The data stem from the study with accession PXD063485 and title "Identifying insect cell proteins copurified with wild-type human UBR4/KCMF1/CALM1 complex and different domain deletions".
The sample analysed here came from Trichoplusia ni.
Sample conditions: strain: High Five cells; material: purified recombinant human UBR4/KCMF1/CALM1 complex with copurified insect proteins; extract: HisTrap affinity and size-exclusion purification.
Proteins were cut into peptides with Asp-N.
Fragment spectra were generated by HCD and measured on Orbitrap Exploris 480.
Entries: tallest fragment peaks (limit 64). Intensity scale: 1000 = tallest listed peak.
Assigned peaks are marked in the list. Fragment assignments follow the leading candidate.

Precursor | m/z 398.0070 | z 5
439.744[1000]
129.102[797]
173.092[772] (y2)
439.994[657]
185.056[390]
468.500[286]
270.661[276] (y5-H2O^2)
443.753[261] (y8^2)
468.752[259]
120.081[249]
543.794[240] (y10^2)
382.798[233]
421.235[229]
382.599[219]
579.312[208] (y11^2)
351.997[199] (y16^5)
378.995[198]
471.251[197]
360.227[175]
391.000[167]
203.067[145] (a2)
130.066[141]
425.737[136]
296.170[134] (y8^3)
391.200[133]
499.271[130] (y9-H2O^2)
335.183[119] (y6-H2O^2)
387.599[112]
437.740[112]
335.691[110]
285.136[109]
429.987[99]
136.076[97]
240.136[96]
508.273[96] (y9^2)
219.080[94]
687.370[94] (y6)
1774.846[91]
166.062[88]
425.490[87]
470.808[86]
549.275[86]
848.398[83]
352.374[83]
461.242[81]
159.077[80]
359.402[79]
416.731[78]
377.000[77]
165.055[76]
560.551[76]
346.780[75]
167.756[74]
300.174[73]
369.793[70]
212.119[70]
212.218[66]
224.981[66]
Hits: {"DDGWRAKAAEAKEEKKPG": "90%"}
Species: Trichoplusia ni
Precursor neutral mass: 1984.999 Da